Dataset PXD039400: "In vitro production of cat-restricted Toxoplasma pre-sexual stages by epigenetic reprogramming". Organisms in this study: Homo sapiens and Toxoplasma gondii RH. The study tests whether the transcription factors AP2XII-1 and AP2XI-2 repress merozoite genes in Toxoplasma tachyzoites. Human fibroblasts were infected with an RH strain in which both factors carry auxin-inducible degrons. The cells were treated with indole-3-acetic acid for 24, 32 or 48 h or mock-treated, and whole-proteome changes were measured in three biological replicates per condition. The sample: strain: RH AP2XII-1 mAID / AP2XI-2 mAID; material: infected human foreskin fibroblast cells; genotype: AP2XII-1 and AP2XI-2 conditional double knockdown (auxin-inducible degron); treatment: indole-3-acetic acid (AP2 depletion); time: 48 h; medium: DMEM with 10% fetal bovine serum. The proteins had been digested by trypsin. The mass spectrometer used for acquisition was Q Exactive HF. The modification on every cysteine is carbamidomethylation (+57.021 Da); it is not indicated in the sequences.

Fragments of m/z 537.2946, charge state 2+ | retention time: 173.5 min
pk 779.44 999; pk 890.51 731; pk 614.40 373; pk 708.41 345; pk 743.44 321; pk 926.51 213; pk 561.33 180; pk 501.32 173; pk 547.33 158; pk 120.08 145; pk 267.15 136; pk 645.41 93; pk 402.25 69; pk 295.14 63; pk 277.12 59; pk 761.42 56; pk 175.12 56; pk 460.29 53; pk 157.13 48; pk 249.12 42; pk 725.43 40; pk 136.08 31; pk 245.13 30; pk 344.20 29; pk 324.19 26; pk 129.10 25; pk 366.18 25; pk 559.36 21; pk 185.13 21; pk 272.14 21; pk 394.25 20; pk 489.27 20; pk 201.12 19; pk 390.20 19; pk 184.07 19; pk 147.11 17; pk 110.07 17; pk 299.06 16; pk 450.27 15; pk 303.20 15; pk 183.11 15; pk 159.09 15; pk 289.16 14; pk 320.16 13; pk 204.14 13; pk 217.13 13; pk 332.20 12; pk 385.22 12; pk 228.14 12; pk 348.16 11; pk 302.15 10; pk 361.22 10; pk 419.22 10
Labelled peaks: 175.12: y1, 361.22: y3, 460.29: y4, 561.33: y5, 708.41: y6, 779.44: y7, 926.51: y8, 295.14: b2, 366.18: b3, 344.20: y3-NH3, 267.15: a2, 183.11: int TV-H2O, 201.12: int TV, 249.12: int FT, 302.15: int AFT-H2O, 320.16: int AFT, 120.08: imm. F
Sequences that fit:
  FFAFTVSVR [0.99]
Modifications: none; Calculated monoisotopic mass: 1072.5706 Da; Precursor error: +3.8 ppm; Matched intensity: 48%; Bond coverage: 7 of 8; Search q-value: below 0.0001; Species: Toxoplasma gondii; Observed mass: 1072.575 Da; Order not shown by the fragments: S7-V8
Looks chimeric with: AIFEIVLNR (2+, m/z 537.82): 185.13: b2, 289.16: y2, 332.20: b3, 402.25: y3, 501.32: y4, 614.40: y5, 743.44: y6, 890.51: y7